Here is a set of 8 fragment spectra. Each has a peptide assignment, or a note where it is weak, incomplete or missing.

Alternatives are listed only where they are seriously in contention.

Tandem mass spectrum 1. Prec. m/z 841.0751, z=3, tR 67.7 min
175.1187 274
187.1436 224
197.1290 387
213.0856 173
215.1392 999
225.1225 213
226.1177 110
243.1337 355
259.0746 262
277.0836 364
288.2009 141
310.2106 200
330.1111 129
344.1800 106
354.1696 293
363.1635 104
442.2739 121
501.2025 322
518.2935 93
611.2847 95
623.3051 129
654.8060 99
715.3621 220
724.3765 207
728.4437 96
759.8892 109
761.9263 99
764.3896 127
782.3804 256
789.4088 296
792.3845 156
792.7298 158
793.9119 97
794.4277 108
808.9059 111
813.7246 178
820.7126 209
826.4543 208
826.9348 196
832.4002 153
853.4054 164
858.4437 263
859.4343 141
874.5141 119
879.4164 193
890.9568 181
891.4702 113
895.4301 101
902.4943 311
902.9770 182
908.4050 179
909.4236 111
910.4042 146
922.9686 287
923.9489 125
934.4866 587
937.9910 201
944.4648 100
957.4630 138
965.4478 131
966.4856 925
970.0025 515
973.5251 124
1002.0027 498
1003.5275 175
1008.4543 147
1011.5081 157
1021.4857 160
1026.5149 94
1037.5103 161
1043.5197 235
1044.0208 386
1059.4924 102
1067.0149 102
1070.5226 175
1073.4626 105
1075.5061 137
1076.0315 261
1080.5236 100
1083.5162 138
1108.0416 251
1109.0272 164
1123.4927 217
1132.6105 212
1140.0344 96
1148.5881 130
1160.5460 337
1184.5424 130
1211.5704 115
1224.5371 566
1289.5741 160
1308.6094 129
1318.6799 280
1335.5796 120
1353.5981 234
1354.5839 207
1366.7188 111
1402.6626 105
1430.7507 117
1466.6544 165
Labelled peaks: [(611.2847, "y5"), (724.3765, "y6 +I"), (853.4054, "y7 +E"), (966.4856, "y8 +L"), (1430.7507, "y13"), (793.9119, "y14++ +R"), (858.4437, "y15++ +E"), (922.9686, "y16++ +E"), (1002.0027, "y18++ +AS"), (1075.5061, "y19++ +M(+15.99)"), (1140.0344, "y20++ +E"), (243.1337, "b2 +EI"), (1021.4857, "b18++"), (1148.5881, "y10-NH3"), (957.4630, "y17-H2O++"), (1043.5197, "y19-CH4SO++"), (1067.0149, "y19-NH3++"), (1108.0416, "y20-CH4SO++"), (225.1225, "b2-H2O"), (354.1696, "b3-H2O"), (501.2025, "b4-H2O"), (1073.4626, "b9-H2O"), (1466.6544, "b13-H2O"), (215.1392, "a2"), (344.1800, "a3"), (1044.0208, "y19-CH4SO++ isotope")]
Candidate peptides: {"EIEM(+15.99)ASEERPPAQALEIMM(+31.99)GLK": "tentative", "EIEM(+15.99)ASEERPPAQALEIM(+31.99)MGLK": "speculative"}
Positional isomers that this scan does not fully resolve.

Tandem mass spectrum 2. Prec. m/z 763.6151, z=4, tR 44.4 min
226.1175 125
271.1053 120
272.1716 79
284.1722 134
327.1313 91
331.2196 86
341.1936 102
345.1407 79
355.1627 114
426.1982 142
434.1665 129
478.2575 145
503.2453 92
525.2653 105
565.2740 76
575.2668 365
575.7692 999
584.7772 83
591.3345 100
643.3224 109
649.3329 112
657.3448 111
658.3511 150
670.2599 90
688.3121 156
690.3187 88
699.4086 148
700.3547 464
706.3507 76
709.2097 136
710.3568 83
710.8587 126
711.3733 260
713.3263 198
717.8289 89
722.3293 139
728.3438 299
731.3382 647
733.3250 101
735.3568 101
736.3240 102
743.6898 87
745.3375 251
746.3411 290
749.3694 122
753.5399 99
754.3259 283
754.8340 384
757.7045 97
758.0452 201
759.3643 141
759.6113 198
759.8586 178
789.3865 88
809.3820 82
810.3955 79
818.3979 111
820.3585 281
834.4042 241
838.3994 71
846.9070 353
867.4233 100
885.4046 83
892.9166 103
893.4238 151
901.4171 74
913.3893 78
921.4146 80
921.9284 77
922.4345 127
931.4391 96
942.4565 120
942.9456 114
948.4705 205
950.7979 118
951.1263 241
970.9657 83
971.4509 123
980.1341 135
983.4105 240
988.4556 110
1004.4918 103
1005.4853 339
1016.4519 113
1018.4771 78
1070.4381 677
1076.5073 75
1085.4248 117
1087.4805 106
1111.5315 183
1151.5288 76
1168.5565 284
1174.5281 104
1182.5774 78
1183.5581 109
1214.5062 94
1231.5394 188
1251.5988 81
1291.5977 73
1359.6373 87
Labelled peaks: [(284.1722, "y2 +HK"), (478.2575, "y3 +H(+57.02)"), (591.3345, "y4 +I"), (706.3507, "y5 +D"), (948.4705, "y7 +QN"), (1005.4853, "y8 +G"), (503.2453, "y8++"), (1168.5565, "y9 +Y"), (584.7772, "y9++"), (846.9070, "y14++"), (1182.5774, "y22++"), (834.4042, "y23+++ +H"), (867.4233, "y24+++ +V"), (950.7979, "y26+++ +SY"), (688.3121, "b6"), (745.3375, "b7 +G"), (901.4171, "b9 +GV"), (1016.4519, "b10 +D"), (1087.4805, "b11 +A"), (1174.5281, "b12 +S"), (1231.5394, "b13 +G"), (1359.6373, "b14 +K"), (892.9166, "b18++"), (942.4565, "b19++ +V"), (931.4391, "y7-NH3"), (988.4556, "y8-NH3"), (1151.5288, "y9-NH3"), (575.7692, "y9-H2O++"), (789.3865, "y13-H2O++"), (838.3994, "y14-NH3++"), (271.1053, "b3-H2O"), (434.1665, "b4-H2O"), (1070.4381, "b11-NH3"), (1214.5062, "b13-NH3"), (759.3643, "parent-NH3++++"), (355.1627, "PQE internal"), (426.1982, "PQEA internal"), (525.2653, "PQEAV internal"), (759.6113, "parent-NH3++++ isotope"), (759.8586, "parent-NH3++++ 2nd isotope"), (893.4238, "b18++ isotope"), (951.1263, "y26+++ isotope")]
Candidate peptides: {"NSSYVHGGVDASGKPQEAVYGQNDIH(+57.02)HK": "tentative", "NSSYVHGGVDASGKPQEAVYGQNDIHH(+57.02)K": "speculative"}
Positional isomers that this scan does not fully resolve.

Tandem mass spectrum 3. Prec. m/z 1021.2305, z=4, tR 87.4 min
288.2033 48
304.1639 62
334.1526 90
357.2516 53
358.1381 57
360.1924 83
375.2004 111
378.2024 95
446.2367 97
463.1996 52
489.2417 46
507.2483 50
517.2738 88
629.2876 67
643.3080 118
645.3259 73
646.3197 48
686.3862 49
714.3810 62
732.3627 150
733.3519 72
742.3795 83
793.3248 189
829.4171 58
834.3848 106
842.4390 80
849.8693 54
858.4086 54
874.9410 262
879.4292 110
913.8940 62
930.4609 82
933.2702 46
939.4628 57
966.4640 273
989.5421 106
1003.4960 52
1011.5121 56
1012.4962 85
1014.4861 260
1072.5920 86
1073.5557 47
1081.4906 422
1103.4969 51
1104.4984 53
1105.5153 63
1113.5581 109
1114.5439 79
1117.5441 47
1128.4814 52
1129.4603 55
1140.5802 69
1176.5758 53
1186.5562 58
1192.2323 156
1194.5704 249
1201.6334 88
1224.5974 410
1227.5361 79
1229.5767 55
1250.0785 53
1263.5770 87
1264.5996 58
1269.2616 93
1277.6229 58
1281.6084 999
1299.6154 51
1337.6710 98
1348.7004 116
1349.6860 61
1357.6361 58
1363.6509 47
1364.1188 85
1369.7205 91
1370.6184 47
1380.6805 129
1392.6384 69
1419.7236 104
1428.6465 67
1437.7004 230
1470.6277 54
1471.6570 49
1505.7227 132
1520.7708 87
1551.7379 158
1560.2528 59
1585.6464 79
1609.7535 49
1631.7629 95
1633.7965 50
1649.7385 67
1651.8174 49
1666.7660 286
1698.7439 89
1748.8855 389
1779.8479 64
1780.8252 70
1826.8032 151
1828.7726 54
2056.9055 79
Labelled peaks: [(357.2516, "y3 +LPK"), (1072.5920, "y9"), (1201.6334, "y10 +E"), (1348.7004, "y11 +F"), (1419.7236, "y12 +A"), (1520.7708, "y13 +T"), (1651.8174, "y14 +M"), (1748.8855, "y15 +P"), (874.9410, "y15++"), (1117.5441, "y19++"), (1224.5974, "y21++ +VN(+0.98)"), (1357.6361, "y23++ +HE"), (1560.2528, "y26++ +FEE"), (1609.7535, "y27++ +V"), (1269.2616, "y32+++"), (378.2024, "b3 +YIT"), (507.2483, "b4 +E"), (733.3519, "b6 +PE"), (1103.4969, "b18++"), (1633.7965, "y14-H2O"), (930.4609, "y16-NH3++"), (1551.7379, "y26-NH3++"), (1666.7660, "y28-NH3++"), (1779.8479, "y30-NH3++"), (360.1924, "b3-H2O"), (489.2417, "b4-H2O")]
Candidate peptides: {"YITEPEMVFEEHEVN(+0.98)EDIQPMTAFESEKEIELPK": "good", "YITEPEMVFEEHEVNEDIQ(+0.98)PMTAFESEKEIELPK": "speculative"}
Positional isomers that this scan does not fully resolve.

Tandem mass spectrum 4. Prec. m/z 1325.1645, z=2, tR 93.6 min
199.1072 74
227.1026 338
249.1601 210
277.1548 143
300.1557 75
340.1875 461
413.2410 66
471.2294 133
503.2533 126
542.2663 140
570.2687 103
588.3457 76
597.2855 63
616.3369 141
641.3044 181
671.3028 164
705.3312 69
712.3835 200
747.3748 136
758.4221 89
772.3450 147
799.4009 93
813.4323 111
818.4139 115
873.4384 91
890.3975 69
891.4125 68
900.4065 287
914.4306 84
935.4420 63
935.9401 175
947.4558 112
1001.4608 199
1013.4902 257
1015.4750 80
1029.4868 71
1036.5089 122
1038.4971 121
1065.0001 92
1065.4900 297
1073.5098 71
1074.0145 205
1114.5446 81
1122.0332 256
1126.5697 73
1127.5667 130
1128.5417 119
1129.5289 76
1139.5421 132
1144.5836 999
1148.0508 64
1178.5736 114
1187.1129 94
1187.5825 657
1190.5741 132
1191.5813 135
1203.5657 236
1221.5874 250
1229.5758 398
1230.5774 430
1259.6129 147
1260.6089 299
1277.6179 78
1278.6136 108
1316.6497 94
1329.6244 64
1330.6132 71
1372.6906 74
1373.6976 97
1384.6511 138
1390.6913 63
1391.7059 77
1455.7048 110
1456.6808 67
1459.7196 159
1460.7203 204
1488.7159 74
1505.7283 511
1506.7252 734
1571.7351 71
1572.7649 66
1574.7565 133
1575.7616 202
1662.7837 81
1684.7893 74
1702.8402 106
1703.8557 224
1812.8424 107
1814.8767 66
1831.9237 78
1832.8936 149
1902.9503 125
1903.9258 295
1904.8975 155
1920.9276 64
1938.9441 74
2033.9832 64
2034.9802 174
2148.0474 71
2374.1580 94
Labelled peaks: [(712.3835, "y6"), (813.4323, "y7 +T"), (1144.5836, "y10 +PSF"), (1259.6129, "y11 +D"), (1372.6906, "y12 +L"), (1459.7196, "y13 +S"), (1574.7565, "y14 +D"), (1702.8402, "y15 +K"), (1831.9237, "y16 +E"), (1902.9503, "y17 +A"), (2033.9832, "y18 +M"), (1074.0145, "y19++ +L"), (277.1548, "b2 +YL"), (503.2533, "b4 +PE"), (616.3369, "b5 +L"), (747.3748, "b6 +M"), (818.4139, "b7 +A"), (947.4558, "b8 +E"), (1190.5741, "b10 +KD"), (1277.6179, "b11 +S"), (1390.6913, "b12 +L"), (1505.7283, "b13 +D"), (1073.5098, "b19++"), (1126.5697, "y10-H2O"), (1127.5667, "y10-NH3"), (1814.8767, "y16-NH3"), (1129.5289, "y20-H2O++"), (1178.5736, "y21-NH3++"), (1488.7159, "b13-NH3"), (1920.9276, "b17-NH3"), (1029.4868, "b18-NH3++"), (1065.0001, "b19-NH3++"), (249.1601, "a2"), (1316.6497, "parent-NH3++"), (340.1875, "LPE internal"), (471.2294, "PELM internal"), (542.2663, "PELMA internal"), (570.2687, "PSFTH internal"), (641.3044, "PSFTHA internal"), (1191.5813, "b10 isotope"), (1278.6136, "b11 isotope"), (1373.6976, "y12 isotope"), (1391.7059, "b12 isotope"), (1460.7203, "y13 isotope"), (1506.7252, "b13 isotope"), (1575.7616, "y14 isotope")]
Candidate peptides: {"YLPELMAEKDSLDPSFTHAMQLL": "firm"}

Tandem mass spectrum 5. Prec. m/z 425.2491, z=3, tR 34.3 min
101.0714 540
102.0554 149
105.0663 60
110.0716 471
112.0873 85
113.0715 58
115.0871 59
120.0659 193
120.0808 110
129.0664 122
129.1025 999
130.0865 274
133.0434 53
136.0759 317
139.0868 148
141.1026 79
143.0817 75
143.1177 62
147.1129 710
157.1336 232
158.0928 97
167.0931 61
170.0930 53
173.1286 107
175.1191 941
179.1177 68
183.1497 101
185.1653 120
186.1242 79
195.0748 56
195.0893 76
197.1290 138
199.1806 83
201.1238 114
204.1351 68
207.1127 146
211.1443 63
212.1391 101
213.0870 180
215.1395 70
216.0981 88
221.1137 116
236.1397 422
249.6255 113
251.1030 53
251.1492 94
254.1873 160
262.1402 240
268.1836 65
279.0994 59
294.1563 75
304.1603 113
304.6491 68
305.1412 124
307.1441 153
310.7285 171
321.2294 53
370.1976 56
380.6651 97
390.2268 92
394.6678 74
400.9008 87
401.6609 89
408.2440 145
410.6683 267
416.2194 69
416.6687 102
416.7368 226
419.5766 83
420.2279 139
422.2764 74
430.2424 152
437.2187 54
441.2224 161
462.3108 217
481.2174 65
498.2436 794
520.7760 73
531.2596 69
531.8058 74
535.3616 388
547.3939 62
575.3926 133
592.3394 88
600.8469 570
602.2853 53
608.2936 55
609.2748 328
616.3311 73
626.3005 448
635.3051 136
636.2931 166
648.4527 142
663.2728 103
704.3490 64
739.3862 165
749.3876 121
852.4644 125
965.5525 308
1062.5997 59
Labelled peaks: [(147.1129, "y1 +K"), (422.2764, "y3 +FK"), (535.3616, "y4 +L"), (268.1836, "y4++"), (648.4527, "y5 +I"), (213.0870, "b2 +DP"), (626.3005, "b5 +K(+57.02)NN"), (739.3862, "b6 +I"), (370.1976, "b6++"), (852.4644, "b7 +L"), (129.1025, "y1-H2O"), (130.0865, "y1-NH3"), (195.0748, "b2-H2O"), (608.2936, "b5-H2O"), (609.2748, "b5-NH3"), (304.6491, "b5-H2O++"), (305.1412, "b5-NH3++"), (419.5766, "parent-NH3+++"), (120.0808, "immonium F")]
Candidate peptides: {"DPK(+57.02)NNILFKK": "tentative"}

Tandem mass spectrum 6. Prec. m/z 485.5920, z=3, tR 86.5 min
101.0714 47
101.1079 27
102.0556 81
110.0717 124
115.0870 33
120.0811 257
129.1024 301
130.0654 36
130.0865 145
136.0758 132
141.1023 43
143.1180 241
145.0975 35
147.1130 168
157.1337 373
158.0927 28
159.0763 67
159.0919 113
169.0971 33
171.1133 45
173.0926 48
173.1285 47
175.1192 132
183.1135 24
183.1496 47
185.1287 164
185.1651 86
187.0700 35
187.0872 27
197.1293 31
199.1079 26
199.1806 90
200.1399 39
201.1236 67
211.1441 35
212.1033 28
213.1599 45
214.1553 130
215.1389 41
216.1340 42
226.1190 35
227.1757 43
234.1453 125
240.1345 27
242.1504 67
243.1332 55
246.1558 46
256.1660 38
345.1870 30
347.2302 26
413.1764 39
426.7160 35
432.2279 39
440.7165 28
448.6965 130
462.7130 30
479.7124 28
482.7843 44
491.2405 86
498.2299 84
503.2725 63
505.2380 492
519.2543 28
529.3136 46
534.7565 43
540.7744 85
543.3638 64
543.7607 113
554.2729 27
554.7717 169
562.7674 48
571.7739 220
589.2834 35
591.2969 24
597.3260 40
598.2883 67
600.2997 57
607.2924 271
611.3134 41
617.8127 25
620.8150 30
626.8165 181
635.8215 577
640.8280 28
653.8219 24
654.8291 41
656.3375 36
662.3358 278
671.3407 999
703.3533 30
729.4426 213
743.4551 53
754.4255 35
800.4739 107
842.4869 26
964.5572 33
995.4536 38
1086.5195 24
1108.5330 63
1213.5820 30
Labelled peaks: [(147.1130, "y1 +K"), (234.1453, "y2 +S"), (347.2302, "y3 +I"), (1086.5195, "y9"), (543.7607, "y9++"), (600.2997, "y10++ +L"), (635.8215, "y11++ +A"), (671.3407, "y12++ +A"), (185.1287, "b2 +LA"), (256.1660, "b3 +A"), (1108.5330, "b10"), (129.1024, "y1-H2O"), (130.0865, "y1-NH3"), (216.1340, "y2-H2O"), (215.1389, "y4-NH3++"), (534.7565, "y9-H2O++"), (591.2969, "y10-H2O++"), (626.8165, "y11-H2O++"), (662.3358, "y12-H2O++"), (157.1337, "a2"), (101.1079, "immonium K"), (136.0758, "immonium Y")]
Candidate peptides: {"LAALPNVYEVISK, carrying a calcium ion in place of two protons (+37.947 Da) at an undetermined site": "good"}

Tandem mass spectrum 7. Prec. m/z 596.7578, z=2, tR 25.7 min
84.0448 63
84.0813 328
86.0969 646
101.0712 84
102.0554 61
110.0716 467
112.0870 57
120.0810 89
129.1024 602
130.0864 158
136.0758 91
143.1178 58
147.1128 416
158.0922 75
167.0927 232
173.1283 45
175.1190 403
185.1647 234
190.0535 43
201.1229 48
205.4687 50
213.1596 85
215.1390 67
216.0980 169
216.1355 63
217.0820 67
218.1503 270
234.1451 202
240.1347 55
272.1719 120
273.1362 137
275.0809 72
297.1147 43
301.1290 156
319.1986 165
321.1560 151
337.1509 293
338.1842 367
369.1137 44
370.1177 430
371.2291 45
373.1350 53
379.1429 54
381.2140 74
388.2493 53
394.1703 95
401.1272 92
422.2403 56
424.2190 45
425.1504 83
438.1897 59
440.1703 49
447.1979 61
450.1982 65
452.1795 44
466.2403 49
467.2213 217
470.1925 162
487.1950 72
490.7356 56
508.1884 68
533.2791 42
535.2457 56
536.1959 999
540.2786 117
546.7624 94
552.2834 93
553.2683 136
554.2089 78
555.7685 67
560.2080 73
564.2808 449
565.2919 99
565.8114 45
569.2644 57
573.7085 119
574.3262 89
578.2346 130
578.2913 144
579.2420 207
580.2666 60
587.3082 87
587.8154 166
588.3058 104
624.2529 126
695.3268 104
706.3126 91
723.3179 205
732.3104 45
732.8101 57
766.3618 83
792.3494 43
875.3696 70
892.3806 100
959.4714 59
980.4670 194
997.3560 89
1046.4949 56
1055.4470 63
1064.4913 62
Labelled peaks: [(147.1128, "y1 +K"), (218.1503, "y2 +A"), (319.1986, "y3 +T"), (470.1925, "y4 +C(+47.98)"), (569.2644, "y5 +V"), (706.3126, "y6 +H"), (892.3806, "y8 +GE"), (1055.4470, "y9 +Y"), (301.1290, "b2 +HY"), (487.1950, "b4 +GE"), (624.2529, "b5 +H"), (723.3179, "b6 +V"), (129.1024, "y1-H2O"), (130.0864, "y1-NH3"), (201.1229, "y2-NH3"), (452.1795, "y4-H2O"), (875.3696, "y8-NH3"), (438.1897, "y8-NH3++"), (273.1362, "a2"), (695.3268, "a6"), (84.0448, "immonium E-H2O"), (84.0813, "immonium K-NH3"), (102.0554, "immonium E"), (110.0716, "immonium H"), (136.0758, "immonium Y")]
Candidate peptides: {"HYGEHVC(+47.98)TAK": "good"}

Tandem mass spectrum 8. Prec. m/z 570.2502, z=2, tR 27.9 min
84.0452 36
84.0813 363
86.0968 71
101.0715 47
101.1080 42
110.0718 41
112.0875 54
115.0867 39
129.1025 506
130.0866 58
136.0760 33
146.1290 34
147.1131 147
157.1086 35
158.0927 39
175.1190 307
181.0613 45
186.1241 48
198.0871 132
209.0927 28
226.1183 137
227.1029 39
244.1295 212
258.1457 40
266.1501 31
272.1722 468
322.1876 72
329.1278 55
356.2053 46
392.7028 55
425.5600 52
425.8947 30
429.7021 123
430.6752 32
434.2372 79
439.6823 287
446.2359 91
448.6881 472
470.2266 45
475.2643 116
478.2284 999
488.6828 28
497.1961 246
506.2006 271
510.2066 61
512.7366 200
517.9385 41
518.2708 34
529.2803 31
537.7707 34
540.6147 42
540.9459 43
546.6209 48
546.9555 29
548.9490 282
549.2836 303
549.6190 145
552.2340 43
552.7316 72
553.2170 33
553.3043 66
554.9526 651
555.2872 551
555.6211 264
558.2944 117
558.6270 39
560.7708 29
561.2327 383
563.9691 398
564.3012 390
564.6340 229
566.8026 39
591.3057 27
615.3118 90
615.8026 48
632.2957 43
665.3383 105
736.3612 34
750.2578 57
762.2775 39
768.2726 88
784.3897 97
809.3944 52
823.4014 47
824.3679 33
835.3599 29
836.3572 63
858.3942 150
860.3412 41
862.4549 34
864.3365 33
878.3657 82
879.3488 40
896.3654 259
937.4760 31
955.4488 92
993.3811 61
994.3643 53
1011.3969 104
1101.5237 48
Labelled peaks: [(147.1131, "y1 +K"), (896.3654, "y7"), (448.6881, "y7++"), (1011.3969, "y8 +D"), (506.2006, "y8++"), (244.1295, "b2 +KD"), (470.2266, "b4 +PE"), (864.3365, "b7 +QE(+37.95)V"), (993.3811, "b8 +E"), (497.1961, "b8++"), (129.1025, "y1-H2O"), (130.0866, "y1-NH3"), (258.1457, "y2-H2O"), (878.3657, "y7-H2O"), (879.3488, "y7-NH3"), (439.6823, "y7-H2O++"), (994.3643, "y8-NH3"), (226.1183, "b2-H2O"), (227.1029, "b2-NH3"), (488.6828, "b8-NH3++"), (101.1080, "a1"), (750.2578, "PEQE(+37.95)VE internal"), (84.0452, "immonium E-H2O"), (84.0813, "immonium K-NH3"), (101.0715, "immonium Q")]
Candidate peptides: {"KDPEQEVEK plus a calcium ion in place of two protons (+37.947 Da), site not determined": "good"}

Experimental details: The sample was taken from Homo sapiens. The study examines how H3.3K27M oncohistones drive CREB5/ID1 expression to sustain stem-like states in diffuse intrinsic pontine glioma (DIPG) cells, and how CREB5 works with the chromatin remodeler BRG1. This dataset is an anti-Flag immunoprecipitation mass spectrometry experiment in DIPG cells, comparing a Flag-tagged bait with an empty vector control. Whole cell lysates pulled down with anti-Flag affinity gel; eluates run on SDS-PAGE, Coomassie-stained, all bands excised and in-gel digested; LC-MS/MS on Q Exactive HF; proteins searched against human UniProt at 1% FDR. Sample conditions: material: cells; extract: anti-Flag immunoprecipitation. The protease used was trypsin. Peptides were fragmented with HCD and the spectra were recorded on Q Exactive HF.